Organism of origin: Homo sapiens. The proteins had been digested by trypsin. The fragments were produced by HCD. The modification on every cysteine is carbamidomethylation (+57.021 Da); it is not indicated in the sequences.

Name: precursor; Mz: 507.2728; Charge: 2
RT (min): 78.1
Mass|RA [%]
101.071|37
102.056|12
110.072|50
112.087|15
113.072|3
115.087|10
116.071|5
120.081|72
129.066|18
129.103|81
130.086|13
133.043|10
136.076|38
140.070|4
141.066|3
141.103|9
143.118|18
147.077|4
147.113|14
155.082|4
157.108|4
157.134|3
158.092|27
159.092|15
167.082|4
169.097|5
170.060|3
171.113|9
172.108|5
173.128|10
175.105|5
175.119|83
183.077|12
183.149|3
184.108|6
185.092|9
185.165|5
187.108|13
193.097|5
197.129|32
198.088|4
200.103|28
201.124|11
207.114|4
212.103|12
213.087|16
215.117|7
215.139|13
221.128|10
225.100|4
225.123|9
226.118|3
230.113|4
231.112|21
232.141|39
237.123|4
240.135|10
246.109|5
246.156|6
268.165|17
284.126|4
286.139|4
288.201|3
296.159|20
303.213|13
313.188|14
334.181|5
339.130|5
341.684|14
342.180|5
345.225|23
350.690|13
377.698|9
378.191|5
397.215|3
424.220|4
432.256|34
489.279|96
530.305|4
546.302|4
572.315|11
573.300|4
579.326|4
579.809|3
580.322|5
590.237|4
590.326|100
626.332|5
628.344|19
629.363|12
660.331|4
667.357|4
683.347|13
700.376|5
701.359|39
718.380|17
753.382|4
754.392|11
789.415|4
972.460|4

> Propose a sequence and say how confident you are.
{"[-17.0265]-QLAQTGSLGR": 0.99}

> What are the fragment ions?
- 101.071: imm Q
- 112.087: imm R-NH3
- 143.118: int. LG-CO
- 157.108: y1-H2O
- 158.092: y1-NH3
- 171.113: int. LG
- 172.108: int. AQ-CO
- 173.128: int. SL-CO
- 175.119: y1
- 197.129: a2
- 200.103: int. AQ
- 201.124: int. SL
- 207.114: b2-H2O
- 212.103: int. QT-H2O
- 215.117: y2-NH3
- 225.123: b2
- 230.113: int. QT
- 232.141: y2
- 246.109: int. TGS
- 268.165: a3
- 296.159: b3
- 313.188: int. LAQ
- 345.225: y3
- 350.690: y7-H2O++
- 424.220: b4
- 432.256: y4
- 489.279: y5
- 572.315: y6-H2O
- 573.300: y6-NH3
- 590.326: y6
- 700.376: y7-H2O
- 701.359: y7-NH3
- 718.380: y7
- 789.415: y8

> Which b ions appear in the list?
b2, b3 and b4.